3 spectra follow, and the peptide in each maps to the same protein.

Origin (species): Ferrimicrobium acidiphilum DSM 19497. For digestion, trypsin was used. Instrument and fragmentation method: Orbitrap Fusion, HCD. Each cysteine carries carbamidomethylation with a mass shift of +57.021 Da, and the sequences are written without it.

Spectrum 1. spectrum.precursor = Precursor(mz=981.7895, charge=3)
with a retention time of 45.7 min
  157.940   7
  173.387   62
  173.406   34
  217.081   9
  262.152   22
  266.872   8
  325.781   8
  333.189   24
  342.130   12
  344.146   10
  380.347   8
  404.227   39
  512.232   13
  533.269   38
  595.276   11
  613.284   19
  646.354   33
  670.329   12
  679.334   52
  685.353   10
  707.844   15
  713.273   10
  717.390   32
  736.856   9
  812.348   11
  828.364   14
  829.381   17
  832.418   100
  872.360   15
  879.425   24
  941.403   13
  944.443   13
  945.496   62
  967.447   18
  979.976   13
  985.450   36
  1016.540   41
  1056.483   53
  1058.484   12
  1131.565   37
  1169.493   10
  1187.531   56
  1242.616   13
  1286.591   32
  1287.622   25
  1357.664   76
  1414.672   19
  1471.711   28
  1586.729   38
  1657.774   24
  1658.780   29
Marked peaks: 262.152 y2 +SR, 333.189 y3 +A, 404.227 y4 +A, 533.269 y5 +E, 646.354 y6 +L, 717.390 y7 +A, 832.418 y8 +D, 945.496 y9 +I, 1016.540 y10 +A, 1131.565 y11 +D, 1357.664 y13 +PE, 679.334 y13++, 1414.672 y14 +G, 707.844 y14++, 1471.711 y15 +G, 1657.774 y17 +AD, 829.381 y17++, 944.443 y19++ +MV, 344.146 b3 +VED, 512.232 b5 +PA, 613.284 b6 +T, 872.360 b9 +GDS, 985.450 b10 +I, 1056.483 b11 +A, 1187.531 b12 +M, 1286.591 b13 +V, 670.329 y13-H2O++, 595.276 b6-H2O, 967.447 b10-H2O, 342.130 EDP internal, 1658.780 y17 isotope
Likeliest peptide: VEDPATGDSIAMVADGGPEDAIDALEAASR (confident)

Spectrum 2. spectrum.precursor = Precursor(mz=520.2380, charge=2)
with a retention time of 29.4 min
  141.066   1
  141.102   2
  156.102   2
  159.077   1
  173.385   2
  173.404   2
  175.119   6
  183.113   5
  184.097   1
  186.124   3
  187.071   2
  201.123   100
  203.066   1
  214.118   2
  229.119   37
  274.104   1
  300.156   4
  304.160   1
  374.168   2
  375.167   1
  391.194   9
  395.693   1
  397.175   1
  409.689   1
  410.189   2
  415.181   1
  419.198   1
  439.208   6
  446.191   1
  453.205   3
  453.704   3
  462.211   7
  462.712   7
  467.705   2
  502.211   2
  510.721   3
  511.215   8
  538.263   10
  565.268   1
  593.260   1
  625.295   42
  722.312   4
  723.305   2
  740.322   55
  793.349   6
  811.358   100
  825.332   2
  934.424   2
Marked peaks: 175.119 y1 +R, 304.160 y2 +E, 391.194 y3 +S, 538.263 y4 +F, 625.295 y5 +S, 740.322 y6 +D, 811.358 y7 +A, 229.119 b2 +DL, 300.156 b3 +A, 415.181 b4 +D, 502.211 b5 +S, 374.168 y3-NH3, 722.312 y6-H2O, 793.349 y7-H2O, 397.175 b4-H2O, 201.123 a2, 159.077 AD-CO internal, 187.071 AD internal, 203.066 DS internal, 274.104 ADS internal
Likeliest peptide: DLADSFSER (confident)

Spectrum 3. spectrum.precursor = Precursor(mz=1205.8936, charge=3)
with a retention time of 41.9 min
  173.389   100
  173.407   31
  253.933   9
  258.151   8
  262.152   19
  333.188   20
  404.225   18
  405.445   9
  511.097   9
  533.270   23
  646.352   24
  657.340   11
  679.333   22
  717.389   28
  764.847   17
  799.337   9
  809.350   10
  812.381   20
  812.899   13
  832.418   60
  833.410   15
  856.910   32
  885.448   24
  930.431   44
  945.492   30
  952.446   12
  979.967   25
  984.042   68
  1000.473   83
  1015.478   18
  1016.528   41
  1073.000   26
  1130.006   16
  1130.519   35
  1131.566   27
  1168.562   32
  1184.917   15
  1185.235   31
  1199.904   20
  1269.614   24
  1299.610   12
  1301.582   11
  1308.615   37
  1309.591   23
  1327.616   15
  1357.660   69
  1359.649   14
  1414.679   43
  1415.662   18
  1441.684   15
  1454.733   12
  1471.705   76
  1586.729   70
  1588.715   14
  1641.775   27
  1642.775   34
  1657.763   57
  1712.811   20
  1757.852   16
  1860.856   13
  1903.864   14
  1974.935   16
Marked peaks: 262.152 y2 +SR, 333.188 y3 +A, 404.225 y4 +A, 533.270 y5 +E, 646.352 y6 +L, 717.389 y7 +A, 832.418 y8 +D, 945.492 y9 +I, 1016.528 y10 +A, 1131.566 y11 +D, 1357.660 y13 +PE, 679.333 y13++, 1414.679 y14 +G, 1471.705 y15 +G, 1586.729 y16 +D, 1657.763 y17 +A, 1903.864 y19 +M(ox)V, 952.446 y19++, 1974.935 y20 +A, 1308.615 y27++, 657.340 b6, 885.448 b8 +VE, 1000.473 b9 +D, 1168.562 b11 +PA, 1269.614 b12 +T, 1441.684 b14 +GD, 764.847 b15++ +S, 1641.775 b16 +I, 1712.811 b17 +A, 856.910 b17++, 930.431 b18++ +M(ox), 979.967 b19++ +V, 1015.478 b20++ +A, 1073.000 b21++ +D, 1130.006 b23++ +GG, 1299.610 y27-H2O++, 1309.591 b13-NH3, 812.381 b16-H2O++, 1199.904 prec-H2O+++, 1642.775 b16 isotope
Likeliest peptide: SGNELRVEDPATGDSIAM(ox)VADGGPEDAIDALEAASR (confident)

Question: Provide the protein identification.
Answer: Succinate-semialdehyde dehydrogenase [NADP(+)] GabD (gabD2, A0A0D8FTL2).

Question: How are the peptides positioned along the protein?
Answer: SGNELRVEDPATGDSIAMVADGGPEDAIDALEAASR (29-64), VEDPATGDSIAMVADGGPEDAIDALEAASR (35-64), DLADSFSER (306-314).

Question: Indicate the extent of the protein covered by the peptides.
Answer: Coverage by residue: 45 of 489 (9%).